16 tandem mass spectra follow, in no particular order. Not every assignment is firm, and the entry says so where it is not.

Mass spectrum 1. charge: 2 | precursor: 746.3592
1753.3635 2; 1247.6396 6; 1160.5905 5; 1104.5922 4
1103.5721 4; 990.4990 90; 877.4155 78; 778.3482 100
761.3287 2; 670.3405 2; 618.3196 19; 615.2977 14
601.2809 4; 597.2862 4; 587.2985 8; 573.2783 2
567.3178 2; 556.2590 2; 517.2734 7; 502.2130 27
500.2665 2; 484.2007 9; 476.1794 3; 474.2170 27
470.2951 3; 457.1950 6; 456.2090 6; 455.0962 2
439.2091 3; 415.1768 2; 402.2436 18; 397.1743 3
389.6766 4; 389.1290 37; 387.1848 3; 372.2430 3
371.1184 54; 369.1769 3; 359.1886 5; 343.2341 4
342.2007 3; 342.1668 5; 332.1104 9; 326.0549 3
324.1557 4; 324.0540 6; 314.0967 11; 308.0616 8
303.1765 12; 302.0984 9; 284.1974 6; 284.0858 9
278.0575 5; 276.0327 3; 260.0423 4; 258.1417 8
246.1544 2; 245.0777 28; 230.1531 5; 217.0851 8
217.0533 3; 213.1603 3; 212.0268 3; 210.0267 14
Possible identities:
- DESGILVC[+57.0215]TDVGAR (near certain, 99%)
Precursor error: +0.2 ppm | Cleavages seen: 11 of 13 | Species: Saccharomyces cerevisiae | Observed mass: 1490.704 Da | Residues whose order the peaks leave open: D1-E2, A13-R14
Annotation: 213.1603 int(LV), 217.0851 a2, 245.0777 b2, 246.1544 y2, 258.1417 int(SGI), 284.1974 int(GIL), 303.1765 y3, 314.0967 b3-H2O, 332.1104 b3, 371.1184 b4-H2O, 387.1848 int(ESGI), 389.1290 b4, 389.6766 y7++, 402.2436 y4, 439.2091 y8++, 474.2170 a5, 476.1794 int(VC[+57.0215]TD), 484.2007 b5-H2O, 502.2130 b5, 517.2734 y5, 587.2985 a6, 597.2862 b6-H2O, 615.2977 b6, 618.3196 y6, 761.3287 y7-NH3, 778.3482 y7, 877.4155 y8, 990.4990 y9, 1103.5721 y10, 1160.5905 y11, 1247.6396 y12

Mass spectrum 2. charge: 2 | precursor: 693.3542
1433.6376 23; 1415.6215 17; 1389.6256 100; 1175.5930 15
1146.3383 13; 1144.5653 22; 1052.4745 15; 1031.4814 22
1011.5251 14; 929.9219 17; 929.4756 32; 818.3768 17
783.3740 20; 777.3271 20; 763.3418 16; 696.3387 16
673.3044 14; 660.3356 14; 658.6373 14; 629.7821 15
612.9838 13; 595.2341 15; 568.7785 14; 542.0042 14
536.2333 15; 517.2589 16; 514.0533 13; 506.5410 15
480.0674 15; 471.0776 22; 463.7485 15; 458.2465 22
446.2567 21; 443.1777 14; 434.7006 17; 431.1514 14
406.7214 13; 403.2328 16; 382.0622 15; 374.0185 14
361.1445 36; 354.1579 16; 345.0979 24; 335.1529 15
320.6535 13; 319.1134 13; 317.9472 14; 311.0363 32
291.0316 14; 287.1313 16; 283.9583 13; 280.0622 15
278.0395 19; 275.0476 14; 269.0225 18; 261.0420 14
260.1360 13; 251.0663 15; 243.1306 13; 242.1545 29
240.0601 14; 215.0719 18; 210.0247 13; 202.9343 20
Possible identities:
- LQLQDQIDQER (very likely, 90%)
Precursor error: -0.6 ppm | Cleavages seen: 3 of 10 | Species: Saccharomyces cerevisiae | Observed mass: 1384.694 Da | Residues whose order the peaks leave open: L1-Q2, Q4-Q6, I7-R11
Annotation: 242.1545 b2, 287.1313 y2-NH3, 660.3356 y5, 1031.4814 y8, 1144.5653 y9

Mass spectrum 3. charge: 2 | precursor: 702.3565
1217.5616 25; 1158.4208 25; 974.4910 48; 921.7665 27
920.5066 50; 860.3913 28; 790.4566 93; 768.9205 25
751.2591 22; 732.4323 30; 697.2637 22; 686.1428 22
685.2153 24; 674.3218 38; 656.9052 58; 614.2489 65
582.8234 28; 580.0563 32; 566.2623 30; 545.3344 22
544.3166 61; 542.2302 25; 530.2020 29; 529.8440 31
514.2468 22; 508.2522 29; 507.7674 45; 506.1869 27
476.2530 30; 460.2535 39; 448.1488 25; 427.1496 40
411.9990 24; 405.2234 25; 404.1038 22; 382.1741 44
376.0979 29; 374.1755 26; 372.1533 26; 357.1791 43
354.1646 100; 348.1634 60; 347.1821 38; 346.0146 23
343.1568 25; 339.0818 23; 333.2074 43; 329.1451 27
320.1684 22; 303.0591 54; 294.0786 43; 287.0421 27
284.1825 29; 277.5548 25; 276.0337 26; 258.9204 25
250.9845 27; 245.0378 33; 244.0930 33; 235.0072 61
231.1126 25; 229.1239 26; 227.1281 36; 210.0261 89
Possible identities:
- [-17.0265]-QEIMEFVHFLK (very likely, 90%)
Precursor error: +2.1 ppm | Cleavages seen: 4 of 10 | Species: Saccharomyces cerevisiae | Observed mass: 1402.698 Da | Residues whose order the peaks leave open: Q1-I3, F6-V7, H8-K11
Annotation: 354.1646 b3, 460.2535 y7++, 544.3166 y4, 614.2489 b5, 790.4566 y6, 860.3913 b7

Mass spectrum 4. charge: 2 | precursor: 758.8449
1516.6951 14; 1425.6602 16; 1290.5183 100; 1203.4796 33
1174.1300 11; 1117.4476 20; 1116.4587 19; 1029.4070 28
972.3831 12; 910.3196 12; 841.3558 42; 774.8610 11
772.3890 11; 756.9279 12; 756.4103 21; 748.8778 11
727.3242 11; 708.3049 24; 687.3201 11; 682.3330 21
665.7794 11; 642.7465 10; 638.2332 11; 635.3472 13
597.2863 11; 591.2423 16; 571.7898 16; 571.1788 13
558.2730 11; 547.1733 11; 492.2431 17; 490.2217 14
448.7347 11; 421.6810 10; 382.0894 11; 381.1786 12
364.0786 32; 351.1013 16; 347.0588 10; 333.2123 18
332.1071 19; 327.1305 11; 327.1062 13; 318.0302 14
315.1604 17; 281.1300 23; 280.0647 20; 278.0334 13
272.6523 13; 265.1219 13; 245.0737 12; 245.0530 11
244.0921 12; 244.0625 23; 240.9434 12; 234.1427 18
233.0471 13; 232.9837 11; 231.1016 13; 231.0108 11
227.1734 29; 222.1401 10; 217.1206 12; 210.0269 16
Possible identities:
- IISSSGMDESEFSK (near certain, 99%)
Precursor error: -0.7 ppm | Cleavages seen: 8 of 13 | Species: Saccharomyces cerevisiae | Observed mass: 1515.675 Da | Residues whose order the peaks leave open: D8-E9, S10-F12, S13-K14
Annotation: 217.1206 y2-NH3, 227.1734 b2, 234.1427 y2, 332.1071 int(DES), 492.2431 y4-H2O, 597.2863 y5, 841.3558 y7, 972.3831 y8, 1029.4070 y9, 1116.4587 y10, 1203.4796 y11, 1290.5183 y12

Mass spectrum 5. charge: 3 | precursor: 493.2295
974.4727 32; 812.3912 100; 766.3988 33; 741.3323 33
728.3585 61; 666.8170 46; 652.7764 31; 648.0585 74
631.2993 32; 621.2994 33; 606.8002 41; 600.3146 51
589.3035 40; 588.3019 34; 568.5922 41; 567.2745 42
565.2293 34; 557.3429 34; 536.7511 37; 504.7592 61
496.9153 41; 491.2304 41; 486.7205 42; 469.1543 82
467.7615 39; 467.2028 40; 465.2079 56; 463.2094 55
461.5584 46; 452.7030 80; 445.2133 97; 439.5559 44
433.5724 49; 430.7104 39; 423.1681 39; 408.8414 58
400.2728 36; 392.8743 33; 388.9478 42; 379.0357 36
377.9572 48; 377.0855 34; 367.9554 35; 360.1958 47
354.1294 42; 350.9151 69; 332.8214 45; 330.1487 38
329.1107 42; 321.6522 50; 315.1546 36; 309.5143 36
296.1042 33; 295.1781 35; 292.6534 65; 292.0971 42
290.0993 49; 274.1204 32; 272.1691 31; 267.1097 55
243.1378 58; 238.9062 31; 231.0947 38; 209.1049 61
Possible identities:
- NSGFIM[+15.9949]PDHQSTK (very likely, 90%)
Precursor error: -0.0 ppm | Cleavages seen: 3 of 12 | Species: Saccharomyces cerevisiae | Observed mass: 1476.667 Da | Residues whose order the peaks leave open: N1-F4, I5-M6, P7-D8, H9-K13
Annotation: 504.7592 y9-CH4SO++, 536.7511 y9++, 600.3146 y5, 812.3912 y7

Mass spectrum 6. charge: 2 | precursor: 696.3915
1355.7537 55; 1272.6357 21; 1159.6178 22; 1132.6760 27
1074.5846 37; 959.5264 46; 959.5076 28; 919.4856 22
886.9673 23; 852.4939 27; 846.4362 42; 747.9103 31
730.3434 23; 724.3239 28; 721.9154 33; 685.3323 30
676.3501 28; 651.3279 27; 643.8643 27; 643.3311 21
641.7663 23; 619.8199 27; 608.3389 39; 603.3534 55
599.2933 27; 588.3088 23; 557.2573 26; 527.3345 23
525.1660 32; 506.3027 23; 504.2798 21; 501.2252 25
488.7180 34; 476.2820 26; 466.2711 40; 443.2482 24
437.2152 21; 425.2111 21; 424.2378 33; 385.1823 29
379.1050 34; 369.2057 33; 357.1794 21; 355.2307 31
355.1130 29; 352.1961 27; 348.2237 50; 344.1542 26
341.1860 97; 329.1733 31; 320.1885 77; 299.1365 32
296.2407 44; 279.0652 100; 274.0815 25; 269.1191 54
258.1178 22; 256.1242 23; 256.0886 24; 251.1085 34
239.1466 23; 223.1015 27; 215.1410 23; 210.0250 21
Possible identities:
- KFDIVDQLLSTL (very likely, 90%)
Precursor error: -1.7 ppm | Cleavages seen: 5 of 11 | Species: Saccharomyces cerevisiae | Observed mass: 1390.768 Da | Residues whose order the peaks leave open: K1-I4, D6-Q7, L9-S10, T11-L12
Annotation: 215.1410 y2-H2O, 504.2798 b4, 603.3534 b5, 846.4362 b7, 959.5264 b8, 1159.6178 b10

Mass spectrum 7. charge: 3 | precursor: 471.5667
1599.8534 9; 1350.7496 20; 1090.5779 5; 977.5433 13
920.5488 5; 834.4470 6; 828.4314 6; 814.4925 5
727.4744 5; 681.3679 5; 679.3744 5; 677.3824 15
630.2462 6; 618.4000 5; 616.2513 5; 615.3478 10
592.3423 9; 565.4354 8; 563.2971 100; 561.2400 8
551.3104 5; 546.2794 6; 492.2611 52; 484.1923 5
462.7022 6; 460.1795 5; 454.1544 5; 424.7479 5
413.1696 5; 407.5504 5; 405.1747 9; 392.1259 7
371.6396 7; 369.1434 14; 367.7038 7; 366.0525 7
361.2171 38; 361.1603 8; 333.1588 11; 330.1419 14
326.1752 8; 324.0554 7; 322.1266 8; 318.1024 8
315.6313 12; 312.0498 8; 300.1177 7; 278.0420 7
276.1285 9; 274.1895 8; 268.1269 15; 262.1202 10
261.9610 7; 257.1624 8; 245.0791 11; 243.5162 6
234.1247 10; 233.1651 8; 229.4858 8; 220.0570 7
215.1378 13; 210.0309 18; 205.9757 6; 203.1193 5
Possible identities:
- NFSETSALAMSVR (near certain, 99%)
Precursor error: +1.2 ppm | Cleavages seen: 6 of 12 | Species: Saccharomyces cerevisiae | Observed mass: 1411.678 Da | Residues whose order the peaks leave open: N1-F2, S3-T5, S6-L8, V12-R13
Annotation: 234.1247 a2, 257.1624 y2-NH3, 262.1202 b2, 274.1895 y2, 361.2171 y3, 460.1795 b4-H2O, 492.2611 y4, 546.2794 y5-NH3, 561.2400 b5-H2O, 563.2971 y5, 834.4470 y8

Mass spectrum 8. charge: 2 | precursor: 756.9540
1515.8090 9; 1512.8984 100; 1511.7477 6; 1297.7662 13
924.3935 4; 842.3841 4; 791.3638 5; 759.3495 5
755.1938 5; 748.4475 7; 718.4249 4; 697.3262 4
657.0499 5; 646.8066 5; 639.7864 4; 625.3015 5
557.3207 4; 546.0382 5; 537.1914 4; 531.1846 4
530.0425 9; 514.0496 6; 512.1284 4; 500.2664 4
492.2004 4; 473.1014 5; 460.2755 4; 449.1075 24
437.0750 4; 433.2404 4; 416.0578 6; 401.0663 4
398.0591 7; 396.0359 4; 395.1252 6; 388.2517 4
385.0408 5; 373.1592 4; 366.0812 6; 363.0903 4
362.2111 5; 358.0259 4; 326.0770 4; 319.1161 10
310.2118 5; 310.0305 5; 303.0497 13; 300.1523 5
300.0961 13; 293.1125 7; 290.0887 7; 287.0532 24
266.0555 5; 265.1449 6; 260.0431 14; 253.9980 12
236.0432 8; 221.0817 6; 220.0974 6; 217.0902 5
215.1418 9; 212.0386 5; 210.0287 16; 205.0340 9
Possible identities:
- KSPVINALTSEILK (toss-up, 60%)
Observed mass: 1511.893 Da
Annotation: 748.4475 p-NH3++, 1297.7662 y12, 1512.8984 p

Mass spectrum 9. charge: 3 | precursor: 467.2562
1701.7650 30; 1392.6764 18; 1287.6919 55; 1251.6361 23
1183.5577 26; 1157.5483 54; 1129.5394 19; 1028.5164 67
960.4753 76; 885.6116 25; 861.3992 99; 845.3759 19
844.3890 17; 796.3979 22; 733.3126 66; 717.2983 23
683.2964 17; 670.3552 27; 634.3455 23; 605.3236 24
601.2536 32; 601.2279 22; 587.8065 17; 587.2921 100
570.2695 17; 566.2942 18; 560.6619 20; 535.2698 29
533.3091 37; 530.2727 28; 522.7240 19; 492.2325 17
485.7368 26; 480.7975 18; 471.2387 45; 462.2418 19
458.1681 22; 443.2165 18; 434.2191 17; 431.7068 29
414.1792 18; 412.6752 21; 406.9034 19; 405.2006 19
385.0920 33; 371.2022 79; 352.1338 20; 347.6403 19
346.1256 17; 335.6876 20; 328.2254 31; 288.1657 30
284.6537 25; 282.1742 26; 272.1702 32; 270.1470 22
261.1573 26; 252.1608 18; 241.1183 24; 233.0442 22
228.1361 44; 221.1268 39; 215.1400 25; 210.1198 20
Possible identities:
- ILNVVKENNDNK (near certain, 99%)
Precursor error: +0.1 ppm | Cleavages seen: 6 of 11 | Species: Saccharomyces cerevisiae | Observed mass: 1398.747 Da | Residues whose order the peaks leave open: E7-D10, N11-K12
Annotation: 261.1573 y2, 530.2727 y9++, 587.2921 y10++, 733.3126 y6, 844.3890 y7-NH3, 861.3992 y7, 960.4753 y8

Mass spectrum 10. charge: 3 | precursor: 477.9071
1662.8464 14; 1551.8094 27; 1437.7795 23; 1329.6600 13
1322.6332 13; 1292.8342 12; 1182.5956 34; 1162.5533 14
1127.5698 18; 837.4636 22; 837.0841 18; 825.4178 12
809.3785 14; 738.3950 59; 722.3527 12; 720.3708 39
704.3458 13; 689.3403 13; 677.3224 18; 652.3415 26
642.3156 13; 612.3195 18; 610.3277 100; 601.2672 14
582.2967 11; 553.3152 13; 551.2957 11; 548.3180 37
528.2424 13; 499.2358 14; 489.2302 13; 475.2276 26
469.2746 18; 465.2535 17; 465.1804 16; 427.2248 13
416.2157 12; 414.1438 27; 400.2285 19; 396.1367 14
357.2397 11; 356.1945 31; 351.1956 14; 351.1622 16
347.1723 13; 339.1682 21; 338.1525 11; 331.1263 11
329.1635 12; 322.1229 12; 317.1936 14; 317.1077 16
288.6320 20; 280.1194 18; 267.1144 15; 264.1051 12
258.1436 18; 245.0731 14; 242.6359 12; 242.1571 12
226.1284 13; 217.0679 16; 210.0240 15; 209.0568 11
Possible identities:
- TISNEPLTTGNER (very likely, 90%)
Precursor error: -0.5 ppm | Cleavages seen: 4 of 12 | Species: Saccharomyces cerevisiae | Observed mass: 1430.699 Da | Residues whose order the peaks leave open: T1-N4, E5-P6, G10-R13
Annotation: 339.1682 y6++, 416.2157 b4, 475.2276 y4, 642.3156 b6, 677.3224 y6

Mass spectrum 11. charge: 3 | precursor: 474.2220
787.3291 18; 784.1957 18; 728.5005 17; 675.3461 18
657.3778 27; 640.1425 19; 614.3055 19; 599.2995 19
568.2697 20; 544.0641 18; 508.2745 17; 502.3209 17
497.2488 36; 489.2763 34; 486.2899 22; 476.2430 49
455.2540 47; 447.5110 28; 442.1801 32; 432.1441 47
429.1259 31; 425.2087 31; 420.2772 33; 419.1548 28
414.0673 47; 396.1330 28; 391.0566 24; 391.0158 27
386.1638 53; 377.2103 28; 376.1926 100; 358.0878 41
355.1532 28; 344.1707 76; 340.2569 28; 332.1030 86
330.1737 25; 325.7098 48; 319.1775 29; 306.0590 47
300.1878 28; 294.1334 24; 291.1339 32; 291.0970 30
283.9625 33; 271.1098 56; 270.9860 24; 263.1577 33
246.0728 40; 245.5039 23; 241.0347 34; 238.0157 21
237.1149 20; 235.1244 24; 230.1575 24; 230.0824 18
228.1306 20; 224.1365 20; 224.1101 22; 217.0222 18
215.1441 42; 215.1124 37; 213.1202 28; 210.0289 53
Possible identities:
- ESDIWDWISNR (very likely, 90%)
Precursor error: +1.6 ppm | Cleavages seen: 4 of 10 | Species: Saccharomyces cerevisiae | Observed mass: 1419.644 Da | Residues whose order the peaks leave open: E1-D3, I4-D6, S9-R11
Annotation: 332.1030 b3, 376.1926 y3, 489.2763 y4, 675.3461 y5

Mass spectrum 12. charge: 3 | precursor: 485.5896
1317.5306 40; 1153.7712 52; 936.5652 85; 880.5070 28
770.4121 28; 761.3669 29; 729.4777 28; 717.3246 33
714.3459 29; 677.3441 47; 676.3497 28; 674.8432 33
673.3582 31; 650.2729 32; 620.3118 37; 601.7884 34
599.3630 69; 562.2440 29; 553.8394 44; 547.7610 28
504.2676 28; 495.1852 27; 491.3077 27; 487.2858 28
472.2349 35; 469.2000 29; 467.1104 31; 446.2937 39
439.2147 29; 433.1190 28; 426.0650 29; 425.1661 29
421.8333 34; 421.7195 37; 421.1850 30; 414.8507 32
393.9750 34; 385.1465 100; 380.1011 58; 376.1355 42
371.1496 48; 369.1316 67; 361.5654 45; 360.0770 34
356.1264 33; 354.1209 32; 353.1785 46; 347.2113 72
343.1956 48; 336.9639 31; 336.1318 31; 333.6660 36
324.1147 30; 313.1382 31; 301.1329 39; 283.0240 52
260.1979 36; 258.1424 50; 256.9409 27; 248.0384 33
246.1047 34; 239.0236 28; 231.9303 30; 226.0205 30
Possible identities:
- FGGISFGLTAEDIK (toss-up, 60%)
Observed mass: 1453.747 Da
Annotation: 260.1979 y2, 504.2676 y4, 676.3497 y6

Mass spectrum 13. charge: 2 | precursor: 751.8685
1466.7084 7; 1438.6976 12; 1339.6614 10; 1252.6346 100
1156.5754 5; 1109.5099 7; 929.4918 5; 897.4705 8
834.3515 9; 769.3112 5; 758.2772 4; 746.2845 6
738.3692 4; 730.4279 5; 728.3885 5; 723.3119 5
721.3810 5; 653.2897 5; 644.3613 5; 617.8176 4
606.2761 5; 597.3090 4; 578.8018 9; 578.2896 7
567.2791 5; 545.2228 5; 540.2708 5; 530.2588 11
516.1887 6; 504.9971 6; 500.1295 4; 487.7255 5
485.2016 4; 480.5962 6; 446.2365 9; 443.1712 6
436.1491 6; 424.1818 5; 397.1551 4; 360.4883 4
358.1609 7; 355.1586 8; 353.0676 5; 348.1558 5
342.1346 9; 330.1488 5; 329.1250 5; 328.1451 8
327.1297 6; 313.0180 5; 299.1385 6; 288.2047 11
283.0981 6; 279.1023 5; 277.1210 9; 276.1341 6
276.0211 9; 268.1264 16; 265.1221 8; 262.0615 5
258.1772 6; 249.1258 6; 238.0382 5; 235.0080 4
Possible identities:
- YSPPEHIDEIFR (very likely, 90%)
Precursor error: +1.5 ppm | Cleavages seen: 4 of 11 | Species: Saccharomyces cerevisiae | Observed mass: 1501.722 Da | Residues whose order the peaks leave open: P4-E5, H6-R12
Annotation: 330.1488 b3-H2O, 348.1558 b3, 358.1609 int(IDE), 578.2896 y9++, 617.8176 y10-H2O++, 929.4918 y7, 1252.6346 y10, 1339.6614 y11

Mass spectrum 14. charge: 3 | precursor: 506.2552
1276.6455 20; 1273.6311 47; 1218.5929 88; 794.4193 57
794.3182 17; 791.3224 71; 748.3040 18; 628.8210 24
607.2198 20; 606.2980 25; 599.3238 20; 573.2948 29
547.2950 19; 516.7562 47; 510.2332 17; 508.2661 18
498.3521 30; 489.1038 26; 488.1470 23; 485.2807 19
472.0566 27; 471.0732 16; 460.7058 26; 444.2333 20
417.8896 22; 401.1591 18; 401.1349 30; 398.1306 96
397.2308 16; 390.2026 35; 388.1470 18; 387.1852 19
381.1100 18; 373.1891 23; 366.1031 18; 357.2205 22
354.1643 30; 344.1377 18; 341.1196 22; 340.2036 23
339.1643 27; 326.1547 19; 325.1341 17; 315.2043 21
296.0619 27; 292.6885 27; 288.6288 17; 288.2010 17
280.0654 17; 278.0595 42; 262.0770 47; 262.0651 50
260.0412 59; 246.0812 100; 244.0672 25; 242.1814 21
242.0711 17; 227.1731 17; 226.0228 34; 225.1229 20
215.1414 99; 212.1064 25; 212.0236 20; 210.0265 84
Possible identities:
- EIEILKDGDNADGK (very likely, 90%)
Precursor error: +1.4 ppm | Cleavages seen: 4 of 13 | Species: Saccharomyces cerevisiae | Observed mass: 1515.744 Da | Residues whose order the peaks leave open: E1-E3, L5-K6, D7-N10, A11-K14
Annotation: 215.1414 a2, 225.1229 b2-H2O, 354.1643 b3-H2O, 390.2026 y4, 516.7562 y10++, 573.2948 y11++, 628.8210 y12-H2O++, 791.3224 y8

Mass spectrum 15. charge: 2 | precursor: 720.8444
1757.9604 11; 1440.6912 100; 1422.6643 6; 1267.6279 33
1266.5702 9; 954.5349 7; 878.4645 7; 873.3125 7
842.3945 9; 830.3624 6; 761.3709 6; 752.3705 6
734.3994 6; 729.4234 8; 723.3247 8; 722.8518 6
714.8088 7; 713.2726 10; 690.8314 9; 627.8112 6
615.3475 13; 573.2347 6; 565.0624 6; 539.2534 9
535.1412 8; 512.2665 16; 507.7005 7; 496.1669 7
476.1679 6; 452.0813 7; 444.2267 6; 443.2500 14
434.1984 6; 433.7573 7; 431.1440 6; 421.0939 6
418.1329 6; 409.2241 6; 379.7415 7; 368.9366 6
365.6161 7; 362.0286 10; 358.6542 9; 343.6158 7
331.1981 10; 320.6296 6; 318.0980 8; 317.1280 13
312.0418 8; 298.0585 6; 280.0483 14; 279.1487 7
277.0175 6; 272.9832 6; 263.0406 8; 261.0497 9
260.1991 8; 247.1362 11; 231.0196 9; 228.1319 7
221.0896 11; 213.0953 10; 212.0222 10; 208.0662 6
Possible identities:
- [+42.0106]-MDEASHLPNGSLK (very likely, 90%)
Precursor error: +1.9 ppm | Cleavages seen: 4 of 12 | Species: Saccharomyces cerevisiae | Observed mass: 1439.674 Da | Residues whose order the peaks leave open: D2-E3, A4-L7, P8-S11, L12-K13
Annotation: 260.1991 y2, 418.1329 b3, 615.3475 y6, 1267.6279 y12

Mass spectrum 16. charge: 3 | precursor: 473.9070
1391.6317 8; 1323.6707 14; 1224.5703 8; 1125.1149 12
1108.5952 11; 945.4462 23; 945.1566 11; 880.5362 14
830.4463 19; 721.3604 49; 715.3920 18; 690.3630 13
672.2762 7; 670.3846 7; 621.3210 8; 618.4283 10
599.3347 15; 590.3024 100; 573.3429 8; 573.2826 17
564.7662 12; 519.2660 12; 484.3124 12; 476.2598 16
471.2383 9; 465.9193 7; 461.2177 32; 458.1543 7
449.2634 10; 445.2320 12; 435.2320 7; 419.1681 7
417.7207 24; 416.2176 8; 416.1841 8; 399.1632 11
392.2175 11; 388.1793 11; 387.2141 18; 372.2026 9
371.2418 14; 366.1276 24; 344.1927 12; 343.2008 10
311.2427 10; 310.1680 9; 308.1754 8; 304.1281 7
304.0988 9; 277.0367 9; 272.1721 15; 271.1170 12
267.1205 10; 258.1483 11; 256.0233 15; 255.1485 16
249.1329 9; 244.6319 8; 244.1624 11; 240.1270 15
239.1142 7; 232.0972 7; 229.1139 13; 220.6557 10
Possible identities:
- KELIDAC[+57.0215]GFNPR (near certain, 99%)
Precursor error: +1.1 ppm | Cleavages seen: 6 of 11 | Species: Saccharomyces cerevisiae | Observed mass: 1418.699 Da | Residues whose order the peaks leave open: K1-E2, G8-N10, P11-R12
Annotation: 255.1485 y2-NH3, 258.1483 b2, 272.1721 y2, 484.3124 b4, 573.2826 y5-NH3, 590.3024 y5, 599.3347 b5, 670.3846 b6

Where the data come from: Sample species: Saccharomyces cerevisiae. The sample was digested using trypsin. The measurements were made on impact II. The peak lists were processed by MaxQuant, which moves fragments of known charge to their 1+ m/z.